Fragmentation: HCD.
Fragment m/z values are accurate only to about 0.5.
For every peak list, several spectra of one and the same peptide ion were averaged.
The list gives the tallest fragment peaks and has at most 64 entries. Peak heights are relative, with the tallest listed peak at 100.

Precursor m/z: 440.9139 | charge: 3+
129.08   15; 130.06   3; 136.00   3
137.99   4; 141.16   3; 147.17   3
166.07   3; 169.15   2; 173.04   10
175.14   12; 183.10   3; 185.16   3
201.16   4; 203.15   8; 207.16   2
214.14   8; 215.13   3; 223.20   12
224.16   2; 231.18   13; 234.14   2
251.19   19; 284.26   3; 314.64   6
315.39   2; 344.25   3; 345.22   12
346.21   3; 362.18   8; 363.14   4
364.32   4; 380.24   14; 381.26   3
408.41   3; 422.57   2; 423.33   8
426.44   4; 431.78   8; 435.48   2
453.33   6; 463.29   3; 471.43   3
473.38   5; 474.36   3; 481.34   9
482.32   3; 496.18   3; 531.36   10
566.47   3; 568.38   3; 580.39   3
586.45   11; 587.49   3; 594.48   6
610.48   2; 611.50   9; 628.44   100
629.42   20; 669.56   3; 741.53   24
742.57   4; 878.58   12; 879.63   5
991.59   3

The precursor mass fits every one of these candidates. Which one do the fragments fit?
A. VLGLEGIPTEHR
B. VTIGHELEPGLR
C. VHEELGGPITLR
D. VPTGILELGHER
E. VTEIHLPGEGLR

The answer is VTEIHLPGEGLR, option E.

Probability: 99%
Fragment assignments:
y6	628.44
y7	741.53
y6 M+1	629.42
y1	175.14
y3	345.22
y8	878.58
y5	531.36
y11++	611.50
y8 M+1	879.63
y7 M+1	742.57
b2	201.16
b5	580.39
y9	991.59